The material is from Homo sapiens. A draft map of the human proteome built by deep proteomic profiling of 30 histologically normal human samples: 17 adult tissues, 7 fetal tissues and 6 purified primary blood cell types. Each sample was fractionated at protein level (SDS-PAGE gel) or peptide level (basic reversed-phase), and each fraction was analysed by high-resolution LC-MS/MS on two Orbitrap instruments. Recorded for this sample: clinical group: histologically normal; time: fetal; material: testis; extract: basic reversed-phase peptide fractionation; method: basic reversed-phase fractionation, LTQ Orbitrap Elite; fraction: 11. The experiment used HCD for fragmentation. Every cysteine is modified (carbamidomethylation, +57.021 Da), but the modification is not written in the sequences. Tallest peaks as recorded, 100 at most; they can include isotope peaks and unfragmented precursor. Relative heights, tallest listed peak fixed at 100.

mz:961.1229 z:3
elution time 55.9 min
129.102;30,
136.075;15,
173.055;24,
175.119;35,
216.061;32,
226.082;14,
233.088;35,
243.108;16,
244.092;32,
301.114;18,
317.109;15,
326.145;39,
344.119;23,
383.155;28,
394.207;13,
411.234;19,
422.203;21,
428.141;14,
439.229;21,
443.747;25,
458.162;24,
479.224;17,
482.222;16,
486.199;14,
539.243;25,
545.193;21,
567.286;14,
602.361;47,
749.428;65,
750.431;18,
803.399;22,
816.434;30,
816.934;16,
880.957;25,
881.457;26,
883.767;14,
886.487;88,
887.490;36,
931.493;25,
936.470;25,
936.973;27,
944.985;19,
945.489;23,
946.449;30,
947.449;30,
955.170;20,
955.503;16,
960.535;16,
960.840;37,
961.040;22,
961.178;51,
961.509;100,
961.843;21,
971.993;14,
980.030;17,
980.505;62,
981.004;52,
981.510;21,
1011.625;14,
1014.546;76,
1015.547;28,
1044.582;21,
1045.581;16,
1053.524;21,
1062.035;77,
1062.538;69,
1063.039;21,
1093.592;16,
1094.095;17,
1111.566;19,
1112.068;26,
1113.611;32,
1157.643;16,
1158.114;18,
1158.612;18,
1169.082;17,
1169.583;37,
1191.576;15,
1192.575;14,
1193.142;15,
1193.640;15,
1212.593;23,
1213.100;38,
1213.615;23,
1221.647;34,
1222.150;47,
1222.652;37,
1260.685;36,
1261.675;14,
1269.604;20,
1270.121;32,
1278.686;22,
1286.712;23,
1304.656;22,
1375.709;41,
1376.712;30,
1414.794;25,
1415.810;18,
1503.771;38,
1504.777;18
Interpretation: [+43.0058]-GDQNSDVYAQEKQDFVQHFSQIVR 99%
PTMs: carbamylation on the N-terminus
Elemental formula: C124H185N37O43
Share of listed intensity explained: 53%
Cleavages seen: 19 of 23
From protein: Farnesyl pyrophosphate synthase (FDPS, P14324)
Taxon: Homo sapiens
Order taken from the database: G1-D2, S20-V23
Marked peaks:
- immonium Y, 136.075
- y1, 175.119
- b2, 216.061
- int(QN), 243.108
- int(DQ), 244.092
- int(NSD), 317.109
- b3, 344.119
- y7(2+), 443.747
- b4, 458.162
- b5, 545.193
- y5, 602.361
- y6, 749.428
- y6 13C, 750.431
- y13(2+), 816.434
- y13(2+) 13C, 816.934
- y14(2+), 880.957
- y14(2+) 13C, 881.457
- y7, 886.487
- y7 13C, 887.490
- y15-NH3(2+), 936.470
- y15-NH3(2+) 13C, 936.973
- y15(2+), 944.985
- y15(2+) 13C, 945.489
- y16-NH3(2+), 971.993
- y16(2+), 980.505
- y16(2+) 13C, 981.004
- y16(2+) 13C2, 981.510
- y8, 1014.546
- y8 13C, 1015.547
- y17-NH3(2+), 1053.524
- y17(2+), 1062.035
- y17(2+) 13C, 1062.538
- y17(2+) 13C2, 1063.039
- y18(2+), 1111.566
- y18(2+) 13C, 1112.068
- y9, 1113.611
- y19(2+), 1169.082
- y19(2+) 13C, 1169.583
- y20(2+), 1212.593
- y20(2+) 13C, 1213.100
- y10, 1260.685
- y11, 1375.709
- y11 13C, 1376.712
- y12, 1503.771
- y12 13C, 1504.777